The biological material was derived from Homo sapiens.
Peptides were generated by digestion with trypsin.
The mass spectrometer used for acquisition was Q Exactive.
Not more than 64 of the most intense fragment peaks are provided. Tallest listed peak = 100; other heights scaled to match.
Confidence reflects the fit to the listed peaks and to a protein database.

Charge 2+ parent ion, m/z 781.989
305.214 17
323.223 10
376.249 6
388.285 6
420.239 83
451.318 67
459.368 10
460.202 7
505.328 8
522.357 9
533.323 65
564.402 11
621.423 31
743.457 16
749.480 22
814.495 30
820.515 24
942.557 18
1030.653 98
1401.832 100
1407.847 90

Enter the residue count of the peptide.
A total of 9 residues.

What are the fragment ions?
451.318: y1, 564.402: y2, 621.423: y3, 749.480: y4, 820.515: y5, 1030.653: y7, 420.239: b1, 533.323: b2, 743.457: b4, 814.495: b5, 942.557: b6, 505.328: a2, 305.214: tag ion

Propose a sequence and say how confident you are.
[+304.2071]-DLPLAQGIK[+304.2071]
Estimated confidence: 99%

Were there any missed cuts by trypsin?
Missed cleavages: none.

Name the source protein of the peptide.
Alpha-aminoadipic semialdehyde dehydrogenase (ALDH7A1, P49419), residues 529 to 537.